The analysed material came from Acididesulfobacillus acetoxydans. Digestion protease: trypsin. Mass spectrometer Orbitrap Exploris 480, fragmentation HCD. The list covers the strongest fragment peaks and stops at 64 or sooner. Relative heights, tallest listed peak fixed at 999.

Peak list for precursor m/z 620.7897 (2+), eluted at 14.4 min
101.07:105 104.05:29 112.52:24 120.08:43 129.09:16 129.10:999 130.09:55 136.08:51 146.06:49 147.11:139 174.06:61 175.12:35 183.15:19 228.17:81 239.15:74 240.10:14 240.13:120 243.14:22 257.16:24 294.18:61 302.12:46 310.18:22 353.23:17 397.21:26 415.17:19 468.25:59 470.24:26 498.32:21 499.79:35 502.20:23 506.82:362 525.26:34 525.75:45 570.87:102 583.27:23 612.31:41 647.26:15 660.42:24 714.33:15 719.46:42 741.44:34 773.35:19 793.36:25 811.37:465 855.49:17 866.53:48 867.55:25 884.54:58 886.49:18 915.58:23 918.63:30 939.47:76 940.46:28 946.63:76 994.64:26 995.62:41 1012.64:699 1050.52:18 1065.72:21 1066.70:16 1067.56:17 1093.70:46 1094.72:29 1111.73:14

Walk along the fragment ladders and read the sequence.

The neutral mass is 1239.565 Da for the 2+ precursor at m/z 620.7897.

y ions: C-terminus first, starting mass water plus a proton (19.018):
y1 147.11: +128.09 = K
y2 310.18: +163.07 = Y
y3 397.21: +87.03 = S
y4 468.25: +71.04 = A
y5 583.27: +115.02 = D
y7 811.37: +228.10 = a gap consistent with D + L/I, or E + V, or M + P, or N + N
y8 939.47: +128.10 = K
Beyond the last y ion, up to the whole peptide (MH+): 301.10 = a gap consistent with D + W

Start at 1.007 (a proton) and follow the b series from the N-terminus:
b1 174.06: +173.05 = M with the terminal +42.01
b2 302.12: +128.06 = Q

Sequence with mass gaps: [Acetyl]-MQK[gap 228.10]DASYK.

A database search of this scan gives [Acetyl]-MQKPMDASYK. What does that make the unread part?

- PM: calculated 228.093, observed 228.10
Its calculated mass is 1239.563 Da, and the precursor gives 1239.565.

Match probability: 0.99
Matched peaks:
y1-H2O	129.10
y7	811.37
y1	147.11
Q immonium	101.07
y8	939.47
b1	174.06
y4	468.25
y1-NH3	130.09
Y immonium	136.08
a1	146.06
b2	302.12
y9-NH3²⁺	525.75
y9-H2O²⁺	525.26
M immonium	104.05
y3	397.21
y8²⁺	470.24
y7-H2O	793.36
internal-PMDAS	502.20
y5	583.27
y2	310.18
Probable co-eluting peptide: VKPVRPVGLFK/2 at m/z 620.40, with b2 228.17, y2 294.18, y8 915.58, b9 946.63, y9 1012.64, b10 1093.70